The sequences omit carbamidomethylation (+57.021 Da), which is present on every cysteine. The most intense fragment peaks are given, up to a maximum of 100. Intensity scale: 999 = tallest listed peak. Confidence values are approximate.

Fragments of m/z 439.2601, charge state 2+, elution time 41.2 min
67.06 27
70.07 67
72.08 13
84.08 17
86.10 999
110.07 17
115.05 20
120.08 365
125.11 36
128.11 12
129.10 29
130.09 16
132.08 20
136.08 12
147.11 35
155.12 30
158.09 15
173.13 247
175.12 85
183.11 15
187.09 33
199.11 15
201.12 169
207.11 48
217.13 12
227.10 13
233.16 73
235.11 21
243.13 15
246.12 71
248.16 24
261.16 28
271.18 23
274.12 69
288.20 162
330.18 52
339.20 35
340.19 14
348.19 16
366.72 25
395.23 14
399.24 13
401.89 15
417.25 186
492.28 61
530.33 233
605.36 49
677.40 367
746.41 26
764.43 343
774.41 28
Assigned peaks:
- 86.10: imm(L/I)
- 120.08: imm(F)
- 158.09: y1-NH3
- 173.13: a2
- 175.12: y1
- 183.11: b2-H2O
- 201.12: b2
- 207.11: int SF-CO
- 235.11: int SF
- 243.13: int EI
- 271.18: y2-NH3
- 288.20: y2
- 330.18: b3-H2O
- 339.20: y5 2+
- 348.19: b3
- 530.33: y4
- 677.40: y5
- 746.41: y6-H2O
- 764.43: y6
Ranking:
1. ISFEILR - 70%
2. ISFIELR - 25%
The order of two neighbouring residues is in doubt.

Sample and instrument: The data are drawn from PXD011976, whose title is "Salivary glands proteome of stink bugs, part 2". Origin (species): Nezara viridula. The protein sample was treated with trypsin for digestion. Data were collected on Q Exactive Plus.